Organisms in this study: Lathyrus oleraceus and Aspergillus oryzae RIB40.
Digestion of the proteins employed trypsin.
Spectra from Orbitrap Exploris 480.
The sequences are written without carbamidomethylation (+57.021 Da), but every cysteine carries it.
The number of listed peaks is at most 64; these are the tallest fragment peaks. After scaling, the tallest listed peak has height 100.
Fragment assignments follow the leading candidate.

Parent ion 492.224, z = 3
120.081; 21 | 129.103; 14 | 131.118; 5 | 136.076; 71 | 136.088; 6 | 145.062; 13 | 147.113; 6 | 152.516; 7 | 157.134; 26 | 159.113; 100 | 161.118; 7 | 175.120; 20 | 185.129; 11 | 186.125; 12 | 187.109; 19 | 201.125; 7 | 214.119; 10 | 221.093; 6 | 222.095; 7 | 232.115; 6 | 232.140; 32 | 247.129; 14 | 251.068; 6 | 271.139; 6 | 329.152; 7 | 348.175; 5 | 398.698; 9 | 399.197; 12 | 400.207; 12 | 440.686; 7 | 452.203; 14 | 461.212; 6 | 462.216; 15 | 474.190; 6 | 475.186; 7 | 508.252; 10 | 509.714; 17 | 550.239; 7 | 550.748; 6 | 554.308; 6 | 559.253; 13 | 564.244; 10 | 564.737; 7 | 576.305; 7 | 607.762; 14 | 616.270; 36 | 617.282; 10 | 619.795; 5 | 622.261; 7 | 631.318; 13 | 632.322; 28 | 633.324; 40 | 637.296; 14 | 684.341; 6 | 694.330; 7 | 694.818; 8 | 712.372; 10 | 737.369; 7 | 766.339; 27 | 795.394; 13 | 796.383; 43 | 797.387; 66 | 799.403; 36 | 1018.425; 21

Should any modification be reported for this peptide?
None.

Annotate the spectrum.
y(1) = 175.120 | y(2) = 232.140 | y(4) = 508.252 | y(5) = 637.296 | y(6) = 766.339 | y(7)++ = 452.203 | y(8) = 1018.425 | y(8)++ = 509.714 | y(9)++ = 559.253 | y(10)++ = 616.270 | b(2) = 145.062 | b(11)++ = 622.261 | y(9)-H2O++ = 550.239 | y(10)-NH3++ = 607.762 | int GVN = 271.139 | Imm-F = 120.081

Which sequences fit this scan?
SGVNVDHEEFEGR
Est. probability: 0.99
Could also be: none close

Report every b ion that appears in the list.
b2 and b11.

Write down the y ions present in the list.
y1, y2, y4, y5, y6, y7, y8, y9 and y10.